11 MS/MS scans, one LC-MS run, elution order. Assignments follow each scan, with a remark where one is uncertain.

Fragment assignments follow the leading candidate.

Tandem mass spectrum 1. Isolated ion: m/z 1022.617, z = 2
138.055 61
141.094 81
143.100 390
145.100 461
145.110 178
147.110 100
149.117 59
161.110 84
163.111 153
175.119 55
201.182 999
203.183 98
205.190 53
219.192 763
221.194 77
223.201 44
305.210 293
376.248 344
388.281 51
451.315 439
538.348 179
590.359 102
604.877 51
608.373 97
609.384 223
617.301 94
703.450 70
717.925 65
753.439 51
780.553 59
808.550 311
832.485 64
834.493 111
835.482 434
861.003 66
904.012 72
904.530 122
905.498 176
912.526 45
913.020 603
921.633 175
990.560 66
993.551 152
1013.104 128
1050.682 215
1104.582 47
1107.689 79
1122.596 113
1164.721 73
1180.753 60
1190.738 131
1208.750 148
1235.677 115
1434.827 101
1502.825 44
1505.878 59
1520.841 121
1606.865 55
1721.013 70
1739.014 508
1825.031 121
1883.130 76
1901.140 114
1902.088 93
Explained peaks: 451.315 y1 +K[iTRAQ8plex], 538.348 y2 +S, 609.384 y3 +A, 835.482 y5 +PE, 993.551 y7 +GT, 1122.596 y8 +E, 1235.677 y9 +L, 834.493 y10^2 +K[iTRAQ8plex], 376.248 b1 +[iTRAQ8plex]-A, 808.550 b2 +K[iTRAQ8plex], 921.633 b3 +L, 1050.682 b4 +E, 1107.689 b5 +G, 1208.750 b6 +T, 604.877 b6^2, 1434.827 b8 +PE, 717.925 b8^2, 1505.878 b9 +A, 753.439 b9^2, 1104.582 y8-H2O, 1190.738 b6-H2O, 780.553 a2, 1180.753 a6, 1013.104 parent-H2O^2, 305.210 tag ion
First choice: [iTRAQ8plex]-AK[iTRAQ8plex]LEGTPEASK[iTRAQ8plex] selected as M+1 0.99
Monoisotopic mass: 2042.2140 Da | Intensity explained: 38% | Measured neutral mass: 2043.219 Da (M+1 peak)

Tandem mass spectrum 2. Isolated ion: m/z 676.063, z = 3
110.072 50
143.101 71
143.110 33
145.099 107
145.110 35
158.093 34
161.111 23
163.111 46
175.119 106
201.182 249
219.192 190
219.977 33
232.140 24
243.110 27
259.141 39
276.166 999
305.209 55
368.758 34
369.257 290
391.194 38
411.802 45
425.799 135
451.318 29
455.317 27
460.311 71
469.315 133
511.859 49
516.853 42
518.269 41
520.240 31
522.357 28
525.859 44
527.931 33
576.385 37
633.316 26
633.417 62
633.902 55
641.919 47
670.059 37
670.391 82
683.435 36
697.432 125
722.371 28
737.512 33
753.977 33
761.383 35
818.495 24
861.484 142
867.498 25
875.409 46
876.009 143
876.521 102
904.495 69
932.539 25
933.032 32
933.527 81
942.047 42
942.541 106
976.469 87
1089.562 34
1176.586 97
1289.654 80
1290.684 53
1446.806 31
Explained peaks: 175.119 y1 +R, 276.166 y2 +T, 391.194 y3 +D, 520.240 y4 +E, 633.316 y5 +L, 761.383 y6 +Q, 875.409 y7 +N, 976.469 y8 +T, 1089.562 y9 +L, 1176.586 y10 +S, 1289.654 y11 +L, 737.512 b1 +[iTRAQ8plex]-K[iTRAQ8plex], 369.257 b1^2, 425.799 b2^2 +L, 469.315 b3^2 +S, 525.859 b4^2 +L, 576.385 b5^2 +T, 633.417 b6^2 +N, 697.432 b7^2 +Q, 753.977 b8^2 +L, 818.495 b9^2 +E, 876.009 b10^2 +D, 158.093 y1-NH3, 259.141 y2-NH3, 460.311 b3-H2O^2, 516.853 b4-H2O^2, 867.498 b10-NH3^2, 670.059 parent-H2O^3, 670.391 parent-NH3^3, 243.110 internal NQ, 305.209 tag ion
First choice: [iTRAQ8plex]-K[iTRAQ8plex]LSLTNQLEDTR 0.99
Monoisotopic mass: 2025.1680 Da | Intensity explained: 60% | Measured neutral mass: 2025.167 Da

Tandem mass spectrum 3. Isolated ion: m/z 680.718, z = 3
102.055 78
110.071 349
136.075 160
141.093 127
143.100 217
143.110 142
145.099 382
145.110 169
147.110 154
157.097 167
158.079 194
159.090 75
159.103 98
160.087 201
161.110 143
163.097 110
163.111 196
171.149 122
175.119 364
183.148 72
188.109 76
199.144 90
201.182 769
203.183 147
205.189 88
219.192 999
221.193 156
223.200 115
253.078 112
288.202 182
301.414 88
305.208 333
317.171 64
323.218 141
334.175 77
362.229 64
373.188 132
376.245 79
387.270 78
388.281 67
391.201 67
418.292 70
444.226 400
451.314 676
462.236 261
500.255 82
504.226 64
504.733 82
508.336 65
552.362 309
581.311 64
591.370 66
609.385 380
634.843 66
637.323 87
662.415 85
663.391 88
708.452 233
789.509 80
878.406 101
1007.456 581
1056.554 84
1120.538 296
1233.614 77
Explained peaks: 451.314 y1 +K[iTRAQ8plex], 552.362 y2 +T, 609.385 y3 +G, 708.452 y4 +V, 376.245 b1 +[iTRAQ8plex]-A, 878.406 b6, 1007.456 b7 +E, 1120.538 b8 +I, 1233.614 b9 +I, 591.370 y3-H2O, 789.509 y5-H2O, 508.336 y7-H2O^2, 102.055 imm E, 305.208 tag ion
First choice: [iTRAQ8plex]-AADNSDEIIVVGTK[iTRAQ8plex] 0.99
Monoisotopic mass: 2039.1360 Da | Intensity explained: 29% | Measured neutral mass: 2039.132 Da

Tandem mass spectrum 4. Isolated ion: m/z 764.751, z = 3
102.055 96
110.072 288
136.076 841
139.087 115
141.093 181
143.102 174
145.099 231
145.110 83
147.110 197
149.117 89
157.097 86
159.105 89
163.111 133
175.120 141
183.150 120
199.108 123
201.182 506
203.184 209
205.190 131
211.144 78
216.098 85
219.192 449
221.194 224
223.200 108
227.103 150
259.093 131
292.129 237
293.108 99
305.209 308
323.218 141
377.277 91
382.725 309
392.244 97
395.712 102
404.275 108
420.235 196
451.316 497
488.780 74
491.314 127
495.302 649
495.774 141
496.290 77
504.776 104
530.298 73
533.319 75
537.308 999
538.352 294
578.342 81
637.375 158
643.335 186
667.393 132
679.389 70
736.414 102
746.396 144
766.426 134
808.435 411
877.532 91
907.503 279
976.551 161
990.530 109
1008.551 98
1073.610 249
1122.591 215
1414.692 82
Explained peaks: 451.316 y1 +K[iTRAQ8plex], 538.352 y2 +S, 667.393 y3 +E, 382.725 y4^2 +P, 877.532 y5 +L, 392.244 b1 +[iTRAQ8plex]-S, 491.314 b2 +V, 578.342 b3 +S, 679.389 b4 +T, 808.435 b5 +E, 907.503 b6 +V, 1008.551 b7 +T, 1122.591 b8 +N, 1414.692 b10 +YE, 990.530 b7-H2O, 102.055 imm E, 136.076 imm Y
First choice: [iTRAQ8plex]-SVSTEVTNYELPESK[iTRAQ8plex] selected as M+1 0.99
Monoisotopic mass: 2290.2154 Da | Intensity explained: 30% | Protein: Uncharacterized protein (C7M84_010065, A0A3R7Q8Y7) | Measured neutral mass: 2291.231 Da (M+1 peak)

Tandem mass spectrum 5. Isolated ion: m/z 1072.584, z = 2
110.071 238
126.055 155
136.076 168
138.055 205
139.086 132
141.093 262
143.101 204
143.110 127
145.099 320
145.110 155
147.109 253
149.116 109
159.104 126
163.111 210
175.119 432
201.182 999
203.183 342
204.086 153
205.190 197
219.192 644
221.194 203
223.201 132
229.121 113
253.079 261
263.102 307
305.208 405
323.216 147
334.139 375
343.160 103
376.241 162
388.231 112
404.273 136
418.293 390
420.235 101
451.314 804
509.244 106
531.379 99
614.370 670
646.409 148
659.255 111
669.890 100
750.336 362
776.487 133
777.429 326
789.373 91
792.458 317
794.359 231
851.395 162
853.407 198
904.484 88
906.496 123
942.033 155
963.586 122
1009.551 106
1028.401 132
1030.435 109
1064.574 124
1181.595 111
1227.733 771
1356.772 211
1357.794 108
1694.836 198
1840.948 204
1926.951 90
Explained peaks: 451.314 y1 +K[iTRAQ8plex], 963.586 y6, 418.293 b1 +[iTRAQ8plex]-I, 531.379 b2 +I, 646.409 b3 +D, 904.484 b5 +EE, 1181.595 b7 +YN, 136.076 imm Y
First choice: [iTRAQ8plex]-IIDEEYNPTSNLK[iTRAQ8plex] 0.70
Measured neutral mass: 2143.153 Da

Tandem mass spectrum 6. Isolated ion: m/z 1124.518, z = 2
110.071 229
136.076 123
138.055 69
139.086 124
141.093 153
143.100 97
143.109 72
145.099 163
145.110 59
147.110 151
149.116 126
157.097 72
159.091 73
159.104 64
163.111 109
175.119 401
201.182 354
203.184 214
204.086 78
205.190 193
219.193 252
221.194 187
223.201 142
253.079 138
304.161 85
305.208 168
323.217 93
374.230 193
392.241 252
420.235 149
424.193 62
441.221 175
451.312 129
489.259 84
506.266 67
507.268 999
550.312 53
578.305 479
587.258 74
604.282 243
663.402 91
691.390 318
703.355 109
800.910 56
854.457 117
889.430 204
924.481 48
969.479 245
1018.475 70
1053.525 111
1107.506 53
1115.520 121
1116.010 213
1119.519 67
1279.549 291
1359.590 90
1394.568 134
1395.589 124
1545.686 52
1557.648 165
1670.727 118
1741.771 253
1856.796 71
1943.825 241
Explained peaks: 175.119 y1 +R, 304.161 y2 +E, 441.221 y3 +H, 604.282 y4 +Y, 703.355 y5 +V, 889.430 y6 +W, 1018.475 y7 +E, 1119.519 y8 +T, 1279.549 y9 +C[Carbamidomethyl], 1394.568 y10 +D, 1557.648 y11 +Y, 1670.727 y12 +L, 1741.771 y13 +A, 1856.796 y14 +D, 392.241 b1 +[iTRAQ8plex]-S, 507.268 b2 +D, 578.305 b3 +A, 691.390 b4 +L, 854.457 b5 +Y, 969.479 b6 +D, 1359.590 b9 +C[Carbamidomethyl]TE, 1545.686 b10 +W, 424.193 y3-NH3, 587.258 y4-NH3, 489.259 b2-H2O, 550.312 a3, 1115.520 parent-H2O^2, 1116.010 parent-NH3^2, 110.071 imm H, 136.076 imm Y, 159.091 imm W
First choice: [iTRAQ8plex]-SDALYDC[Carbamidomethyl]TEWVYHER 0.99
Monoisotopic mass: 2247.0209 Da | Intensity explained: 58% | Protein: Hemolymph clottable protein (C7M84_016268, A0A423SNE1) | Measured neutral mass: 2247.021 Da

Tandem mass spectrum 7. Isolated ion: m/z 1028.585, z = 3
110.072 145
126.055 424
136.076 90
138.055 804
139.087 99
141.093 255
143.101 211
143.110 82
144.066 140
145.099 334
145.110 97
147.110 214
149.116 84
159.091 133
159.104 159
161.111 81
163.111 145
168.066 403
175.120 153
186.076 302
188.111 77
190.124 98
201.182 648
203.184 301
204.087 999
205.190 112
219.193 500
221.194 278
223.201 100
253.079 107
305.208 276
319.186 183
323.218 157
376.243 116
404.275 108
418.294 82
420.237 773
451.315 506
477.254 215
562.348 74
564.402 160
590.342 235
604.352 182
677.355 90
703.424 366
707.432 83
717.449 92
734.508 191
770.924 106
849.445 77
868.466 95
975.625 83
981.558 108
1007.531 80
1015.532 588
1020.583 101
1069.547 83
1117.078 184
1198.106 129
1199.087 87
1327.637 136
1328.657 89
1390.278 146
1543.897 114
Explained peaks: 451.315 y1 +K[iTRAQ8plex], 564.402 y2 +I, 734.508 y4 +GI, 1543.897 y12, 420.237 b1 +[iTRAQ8plex]-N[Deamidated], 477.254 b2 +G, 590.342 b3 +L, 849.445 b5 +C[Carbamidomethyl]V, 770.924 b8^2 +VC[Carbamidomethyl]K[iTRAQ8plex], 1069.547 b14^2, 1117.078 b15-H2O^2, 562.348 a3
First choice: [iTRAQ8plex]-N[Deamidated]GLC[Carbamidomethyl]VVC[Carbamidomethyl]K[iTRAQ8plex]PGEQGELVGIIK[iTRAQ8plex] 0.85
Monoisotopic mass: 3082.7287 Da | Intensity explained: 20% | Protein: Very long-chain fatty acid transport protein (C7M84_002054, A0A3R7N7D9) | Measured neutral mass: 3082.733 Da

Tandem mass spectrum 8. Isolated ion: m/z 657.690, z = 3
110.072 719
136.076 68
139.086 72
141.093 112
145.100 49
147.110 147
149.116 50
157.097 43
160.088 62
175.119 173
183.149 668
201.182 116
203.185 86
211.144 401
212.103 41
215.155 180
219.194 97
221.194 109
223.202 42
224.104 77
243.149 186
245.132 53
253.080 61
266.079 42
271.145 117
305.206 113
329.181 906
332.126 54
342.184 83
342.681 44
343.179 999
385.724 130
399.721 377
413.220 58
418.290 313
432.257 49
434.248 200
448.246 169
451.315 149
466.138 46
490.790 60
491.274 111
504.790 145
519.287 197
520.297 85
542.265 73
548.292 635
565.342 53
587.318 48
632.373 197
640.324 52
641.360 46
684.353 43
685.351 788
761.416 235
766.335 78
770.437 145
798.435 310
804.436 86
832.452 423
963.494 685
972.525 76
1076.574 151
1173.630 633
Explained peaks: 175.119 y1 +R, 432.257 y4 +SGL, 519.287 y5 +S, 632.373 y6 +I, 761.416 y7 +E, 832.452 y8 +A, 963.494 y9 +M, 1076.574 y10 +I, 1173.630 y11 +P, 587.318 y11^2, 434.248 b1 +[iTRAQ8plex]-E, 491.274 b2 +G, 548.292 b3 +G, 685.351 b4 +H, 343.179 b4^2, 798.435 b5 +L, 399.721 b5^2, 448.246 b6^2 +P, 504.790 b7^2 +I, 520.297 a3, 183.149 internal LP-CO, 211.144 internal LP, 245.132 internal IM, 332.126 internal MAE, 342.184 internal PIM, 413.220 internal PIMA, 542.265 internal PIMAE, 110.072 imm H
First choice: [iTRAQ8plex]-EGGHLPIMAEISSGLR 0.99
Monoisotopic mass: 1970.0562 Da | Intensity explained: 68% | Measured neutral mass: 1970.048 Da

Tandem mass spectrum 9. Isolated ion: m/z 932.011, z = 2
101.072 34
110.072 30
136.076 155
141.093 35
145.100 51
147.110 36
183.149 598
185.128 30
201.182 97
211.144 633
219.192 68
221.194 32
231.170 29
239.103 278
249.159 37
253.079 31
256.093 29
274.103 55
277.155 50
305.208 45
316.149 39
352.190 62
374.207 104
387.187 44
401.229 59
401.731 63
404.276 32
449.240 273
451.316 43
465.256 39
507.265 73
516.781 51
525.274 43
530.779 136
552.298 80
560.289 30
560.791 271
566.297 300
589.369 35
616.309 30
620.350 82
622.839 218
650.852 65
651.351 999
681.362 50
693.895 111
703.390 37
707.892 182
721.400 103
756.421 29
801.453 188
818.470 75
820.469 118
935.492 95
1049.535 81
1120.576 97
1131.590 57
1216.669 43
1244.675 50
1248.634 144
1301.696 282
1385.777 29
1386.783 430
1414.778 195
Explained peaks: 239.103 y2 +YG, 352.190 y3 +L, 449.240 y4 +P, 589.369 b3 +[iTRAQ8plex]-GAR, 801.453 b5 +PD, 530.779 b7^2 +QM, 1131.590 b8 +A, 566.297 b8^2, 1244.675 b9 +L, 622.839 b9^2, 1301.696 b10 +G, 651.351 b10^2, 1414.778 b11 +I, 707.892 b11^2, 756.421 b12^2 +P, 1386.783 a11, 183.149 internal IP-CO, 185.128 internal AL, 211.144 internal IP, 249.159 internal LY-CO, 277.155 internal LY, 374.207 internal PLY, 101.072 imm Q, 136.076 imm Y
First choice: [iTRAQ8plex]-GARPDQMALGIPLYG 0.99
Monoisotopic mass: 1862.0027 Da | Intensity explained: 68% | Measured neutral mass: 1862.007 Da

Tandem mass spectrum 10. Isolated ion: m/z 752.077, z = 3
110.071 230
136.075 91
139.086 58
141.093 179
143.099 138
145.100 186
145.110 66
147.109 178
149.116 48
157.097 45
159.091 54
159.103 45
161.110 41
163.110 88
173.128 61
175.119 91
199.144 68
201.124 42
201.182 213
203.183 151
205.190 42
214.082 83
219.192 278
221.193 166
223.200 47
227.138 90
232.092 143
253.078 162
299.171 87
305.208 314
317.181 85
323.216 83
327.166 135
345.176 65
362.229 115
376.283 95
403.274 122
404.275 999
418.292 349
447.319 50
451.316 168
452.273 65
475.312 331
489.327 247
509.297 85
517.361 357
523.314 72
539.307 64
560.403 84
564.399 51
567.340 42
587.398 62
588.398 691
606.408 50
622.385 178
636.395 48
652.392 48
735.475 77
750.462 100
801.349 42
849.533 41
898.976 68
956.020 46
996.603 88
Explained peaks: 451.316 y1 +K[iTRAQ8plex], 564.399 y2 +L, 750.462 y4 +GE, 849.533 y5 +V, 996.603 y6 +F, 898.976 y14^2, 232.092 b3 +SGS, 345.176 b4 +I, 214.082 b3-H2O, 327.166 b4-H2O, 317.181 a4, 110.071 imm H
First choice: SGSILGSSGFEHVFVGELK[iTRAQ8plex] 0.90
Monoisotopic mass: 2253.1948 Da | Intensity explained: 14% | Measured neutral mass: 2253.209 Da

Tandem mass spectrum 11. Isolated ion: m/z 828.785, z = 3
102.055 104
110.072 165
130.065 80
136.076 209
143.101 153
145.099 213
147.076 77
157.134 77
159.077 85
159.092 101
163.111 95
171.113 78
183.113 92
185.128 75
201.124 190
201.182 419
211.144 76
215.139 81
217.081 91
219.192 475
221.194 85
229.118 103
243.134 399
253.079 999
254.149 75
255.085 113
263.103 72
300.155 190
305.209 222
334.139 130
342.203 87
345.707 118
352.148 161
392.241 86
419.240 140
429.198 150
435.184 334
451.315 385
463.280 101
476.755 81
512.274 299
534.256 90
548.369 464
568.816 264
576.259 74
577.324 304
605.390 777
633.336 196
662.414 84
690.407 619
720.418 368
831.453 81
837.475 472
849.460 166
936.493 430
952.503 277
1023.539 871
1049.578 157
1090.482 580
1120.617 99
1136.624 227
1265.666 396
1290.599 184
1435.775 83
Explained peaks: 451.315 y1 +K[iTRAQ8plex], 548.369 y2 +P, 605.390 y3 +G, 720.418 y4 +D, 849.460 y5 +E, 936.493 y6 +S, 1049.578 y7 +L, 1120.617 y8 +A, 392.241 b1 +[iTRAQ8plex]-S, 463.280 b2 +A, 577.324 b3 +N, 690.407 b4 +I, 837.475 b5 +F, 952.503 b6 +N[Deamidated], 1023.539 b7 +A, 1136.624 b8 +I, 1265.666 b9 +E, 1435.775 b11 +VA, 831.453 y5-H2O, 662.414 a4, 157.134 internal AI-CO, 171.113 internal VA, 183.113 internal LS-H2O, 185.128 internal AI, 201.124 internal LS, 215.139 internal IE-CO, 217.081 internal SE, 229.118 internal EV, 243.134 internal IE, 263.103 internal FN[Deamidated], 300.155 internal N[Deamidated]AI, 334.139 internal FN[Deamidated]A, 342.203 internal IEV, 429.198 internal N[Deamidated]AIE, 102.055 imm E
First choice: [iTRAQ8plex]-SANIFN[Deamidated]AIEVALSEDGPK[iTRAQ8plex] 0.99
Monoisotopic mass: 2483.3369 Da | Intensity explained: 58% | Protein: SCP2 domain-containing protein (C7M84_018539, A0A423SHB3) | Measured neutral mass: 2483.333 Da

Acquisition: The sample under study is from Penaeus vannamei. Experimental condition: material: hepatopancreas; treatment: white spot syndrome virus infection; time: 12 h post infection. Peptides were produced with trypsin as the protease. The experiment used Q Exactive HF as its mass spectrometer.